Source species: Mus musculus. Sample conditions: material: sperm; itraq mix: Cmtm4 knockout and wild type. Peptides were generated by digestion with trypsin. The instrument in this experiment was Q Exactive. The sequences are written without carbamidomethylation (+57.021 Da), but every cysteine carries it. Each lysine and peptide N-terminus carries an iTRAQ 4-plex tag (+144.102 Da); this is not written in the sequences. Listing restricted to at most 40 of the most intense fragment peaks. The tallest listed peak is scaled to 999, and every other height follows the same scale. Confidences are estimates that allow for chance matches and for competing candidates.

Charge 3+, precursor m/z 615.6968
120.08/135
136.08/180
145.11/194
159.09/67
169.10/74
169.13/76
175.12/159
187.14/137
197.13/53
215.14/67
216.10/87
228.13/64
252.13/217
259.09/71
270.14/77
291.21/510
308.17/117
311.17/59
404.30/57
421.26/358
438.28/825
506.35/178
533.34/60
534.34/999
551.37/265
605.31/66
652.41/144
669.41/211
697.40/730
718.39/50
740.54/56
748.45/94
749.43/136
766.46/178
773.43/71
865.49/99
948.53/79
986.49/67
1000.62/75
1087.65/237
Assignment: YLLYPATLNTLFK
Reliability: confident, 99%
Alternatives: none in contention
Molecular formula: C85[13C]6H141N17[15N]2O21
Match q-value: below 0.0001
Source protein: 24-hydroxycholesterol 7-alpha-hydroxylase (Cyp39a1, Q9JKJ9)
Residues: 167-179
Neutral mass: 1844.069 Da
Order not fixed by the main ion series: P5-A6, T7-L8
Matched peaks:
ion	m/z
y1	291.21
y2	438.28
y3	551.37
y4	652.41
y5	766.46
b1	308.17
b2	421.26
b3	534.34
b4	697.40
b6	865.49
y5-H2O	748.45
y5-NH3	749.43
b7-H2O	948.53
a3	506.35
a4	669.41
internal PA	169.10
internal TL-CO	187.14
internal TL-H2O	197.13
internal TL	215.14
internal NT	216.10
internal LN	228.13
internal PAT-H2O	252.13
internal PAT	270.14
Imm-F	120.08
Imm-Y	136.08
cleaved tag	145.11